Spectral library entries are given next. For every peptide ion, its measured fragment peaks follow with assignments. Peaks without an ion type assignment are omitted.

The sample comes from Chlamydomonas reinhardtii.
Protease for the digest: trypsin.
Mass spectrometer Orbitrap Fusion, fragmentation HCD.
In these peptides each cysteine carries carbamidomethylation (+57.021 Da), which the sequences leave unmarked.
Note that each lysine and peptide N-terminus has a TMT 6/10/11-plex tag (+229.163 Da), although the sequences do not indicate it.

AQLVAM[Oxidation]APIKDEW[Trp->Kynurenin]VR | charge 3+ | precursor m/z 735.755
  [175.119, 6] (y(1))
  [230.171, 9] (cleaved tag)
  [273.213, 2] (a(1))
  [301.208, 3] (b(1))
  [429.266, 4] (b(2))
  [447.236, 2] (y(3)-17)
  [464.265, 2] (y(3))
  [514.356, 1] (a(3))
  [542.352, 6] (b(3))
  [593.305, 9] (y(4))
  [613.424, 4] (a(4))
  [638.373, 7] (y(8)^2)
  [641.419, 6] (b(4))
  [673.884, 3] (y(9)^2)
  [712.458, 6] (b(5))
  [714.424, 100] (precursor-64^3)
  [729.758, 4] (precursor-18^3)
  [795.495, 3] (b(6)-64)
  [806.980, 2] (b(11)^2)
  [807.482, 2] (b(11)^2 isotope)
  [859.490, 2] (b(6))
  [866.532, 2] (b(7)-64)
  [966.524, 2] (b(13)^2)
  [1275.724, 6] (y(8))
  [1500.831, 2] (y(11)-64)
Probability correct: 90%

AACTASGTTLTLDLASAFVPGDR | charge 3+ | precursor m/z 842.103
  [175.119, 28] (y(1))
  [230.170, 27] (cleaved tag)
  [427.195, 18] (y(4)-17)
  [444.220, 100] (y(4))
  [543.289, 19] (y(5))
  [690.355, 40] (y(6))
  [704.361, 38] (b(5))
  [761.402, 31] (y(7))
  [791.401, 23] (b(6))
  [848.427, 83] (b(7))
  [919.464, 54] (y(9))
  [949.454, 33] (b(8))
  [1050.521, 26] (b(9))
  [1145.587, 13] (b(10)-18)
  [1147.577, 40] (y(11))
  [1163.593, 29] (b(10))
  [1246.648, 17] (b(11)-18)
  [1260.669, 13] (y(12))
Probability correct: 99%